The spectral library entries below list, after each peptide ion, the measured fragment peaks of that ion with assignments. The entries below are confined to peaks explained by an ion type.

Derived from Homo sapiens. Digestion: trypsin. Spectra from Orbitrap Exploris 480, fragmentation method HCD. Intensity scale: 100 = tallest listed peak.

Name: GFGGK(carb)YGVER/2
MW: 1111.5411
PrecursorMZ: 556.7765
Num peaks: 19
120.080 42 imm(F)
136.076 8 imm(Y)
175.119 20 y1
177.102 100 a2
205.097 31 b2
262.117 11 b3
286.151 9 y2-18
304.162 7 y2
319.140 4 b4
403.230 7 y3
460.250 57 y4
473.218 7 b5-17
623.313 100 y5
777.392 8 y6-17
794.415 8 y6
834.408 13 y7-17
851.437 10 y7
891.430 61 y8-17
908.453 50 y8
Est. probability: 90%

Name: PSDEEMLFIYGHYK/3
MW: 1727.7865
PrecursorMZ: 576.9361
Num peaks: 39
110.071 10 imm(H)
120.081 100 imm(F)
129.102 3 y1-18
130.086 3 y1-17
136.076 22 imm(Y)
147.113 6 y1
157.098 6 a2
185.093 5 b2
195.086 4 internal-GH
233.165 16 internal-LF-28
261.160 6 internal-LF
300.120 11 b3
310.178 11 y2
334.165 4 y5(2+)
358.151 18 internal-YGH
374.121 4 internal-DEE
390.134 4 internal-EEM
390.707 6 y6(2+)
429.161 15 b4
447.233 12 y3
464.238 5 y7(2+)
471.237 5 internal-IYGH
504.255 29 y4
530.211 4 a5
540.194 6 b5-18
558.204 44 b5
661.250 5 a6
667.320 96 y5
671.239 8 b6-18
689.243 52 b6
774.336 12 a7
780.402 51 y6
784.316 3 b7-18
802.329 38 b7
921.401 4 a8
927.471 46 y7
931.388 4 b8-18
949.399 12 b8
1040.546 16 y8
Est. probability: 99%